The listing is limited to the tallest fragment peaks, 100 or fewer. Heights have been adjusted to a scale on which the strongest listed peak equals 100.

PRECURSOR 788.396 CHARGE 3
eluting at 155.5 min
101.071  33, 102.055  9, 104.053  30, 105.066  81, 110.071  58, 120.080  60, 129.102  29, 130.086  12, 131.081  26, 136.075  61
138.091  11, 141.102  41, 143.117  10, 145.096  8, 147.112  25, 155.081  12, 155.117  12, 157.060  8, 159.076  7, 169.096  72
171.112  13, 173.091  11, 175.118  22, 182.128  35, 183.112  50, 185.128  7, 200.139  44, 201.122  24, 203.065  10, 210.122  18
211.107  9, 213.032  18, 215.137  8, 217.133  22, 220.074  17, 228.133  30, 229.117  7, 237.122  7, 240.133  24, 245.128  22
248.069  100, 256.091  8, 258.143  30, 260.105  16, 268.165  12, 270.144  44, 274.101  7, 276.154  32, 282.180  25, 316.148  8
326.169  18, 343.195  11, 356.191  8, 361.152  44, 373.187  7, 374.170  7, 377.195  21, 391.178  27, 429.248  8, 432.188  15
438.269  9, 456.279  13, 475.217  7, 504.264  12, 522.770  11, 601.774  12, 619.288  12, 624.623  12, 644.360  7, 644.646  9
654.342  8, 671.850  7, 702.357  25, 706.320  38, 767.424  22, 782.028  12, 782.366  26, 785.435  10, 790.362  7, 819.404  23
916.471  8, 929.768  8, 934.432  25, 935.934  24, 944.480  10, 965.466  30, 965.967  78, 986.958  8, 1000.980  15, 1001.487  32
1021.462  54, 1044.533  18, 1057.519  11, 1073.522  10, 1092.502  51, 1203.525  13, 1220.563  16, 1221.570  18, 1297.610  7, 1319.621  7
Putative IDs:
1. ATLGLESLMQVQASDISDIDEK, 99%
Theoretical neutral mass: 2362.1574 Da | Cleavages seen: 17 of 21 | Species: Brugia malayi | Observed mass: 2362.166 Da
Assigned peaks: 101.071 -> imm Q, 102.055 -> imm E, 104.053 -> imm M, 129.102 -> y1-H2O, 130.086 -> y1-NH3, 145.096 -> a2, 147.112 -> y1, 155.081 -> b2-H2O, 173.091 -> b2, 256.091 -> int. ASD-H2O, 258.143 -> y2-H2O, 268.165 -> b3-H2O, 274.101 -> int. ASD, 276.154 -> y2, 316.148 -> int. SDI, 343.195 -> b4, 356.191 -> int. QVQ, 373.187 -> int. LMQ, 391.178 -> y3, 438.269 -> b5-H2O, 456.279 -> b5, 504.264 -> y4, 601.774 -> y11-H2O 2+, 619.288 -> y5, 654.342 -> b7-H2O, 706.320 -> y6, 767.424 -> b8-H2O, 785.435 -> b8, 819.404 -> y7, 916.471 -> b9, 934.432 -> y8, 1021.462 -> y9, 1044.533 -> b10, 1092.502 -> y10, 1203.525 -> y11-NH3, 1220.563 -> y11, 1221.570 -> y11 iso1, 1319.621 -> y12
Another precursor seems to contribute: QVYTPFVDDSHEELPLDMAR (3+), giving 175.118 -> y1, 228.133 -> b2, 377.195 -> y3, 702.357 -> y6, 944.480 -> y8, 1073.522 -> y9, 1297.610 -> y11

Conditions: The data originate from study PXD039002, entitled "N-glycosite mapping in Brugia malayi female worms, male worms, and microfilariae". Species sampled: Brugia malayi. Digestion: trypsin. Acquisition instrument: Q Exactive.